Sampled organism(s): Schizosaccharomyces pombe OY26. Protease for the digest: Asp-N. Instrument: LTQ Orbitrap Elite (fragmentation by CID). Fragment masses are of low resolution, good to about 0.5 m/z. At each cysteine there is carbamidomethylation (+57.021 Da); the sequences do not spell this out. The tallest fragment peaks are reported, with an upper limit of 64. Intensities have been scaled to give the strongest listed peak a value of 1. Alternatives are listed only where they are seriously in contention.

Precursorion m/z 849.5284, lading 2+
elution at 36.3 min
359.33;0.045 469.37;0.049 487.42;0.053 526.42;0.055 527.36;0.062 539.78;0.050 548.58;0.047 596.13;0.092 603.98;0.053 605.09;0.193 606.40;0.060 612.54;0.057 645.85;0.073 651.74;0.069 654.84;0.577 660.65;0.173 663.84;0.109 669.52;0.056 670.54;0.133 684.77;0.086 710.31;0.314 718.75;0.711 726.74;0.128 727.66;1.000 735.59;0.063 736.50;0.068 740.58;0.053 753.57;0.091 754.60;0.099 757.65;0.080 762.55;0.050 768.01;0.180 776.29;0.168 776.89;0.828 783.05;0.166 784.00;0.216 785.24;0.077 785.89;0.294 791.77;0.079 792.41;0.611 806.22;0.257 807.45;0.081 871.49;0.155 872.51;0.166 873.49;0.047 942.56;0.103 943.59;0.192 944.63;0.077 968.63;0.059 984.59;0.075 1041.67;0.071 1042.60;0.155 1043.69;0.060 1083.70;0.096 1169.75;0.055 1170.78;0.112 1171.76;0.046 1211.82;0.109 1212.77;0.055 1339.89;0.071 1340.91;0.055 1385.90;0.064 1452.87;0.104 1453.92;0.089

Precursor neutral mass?
The neutral mass is 1697.042 Da, from (m/z − 1.00728) × 2.

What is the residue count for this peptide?
The peptide is 14 residues long.

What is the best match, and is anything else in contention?
DEPVKMRKVKKLVK
Certainty: 0.99

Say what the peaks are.
359.33 y3, 487.42 y4, 727.66 y12 2+, 792.41 y13 2+, 984.59 b8, 1083.70 b9, 1211.82 b10, 1452.87 b12, 776.89 b13 2+, 469.37 y4-H2O, 783.05 y13-H2O 2+, 1212.77 b10 13C

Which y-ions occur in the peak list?
y3, y4, y12 and y13.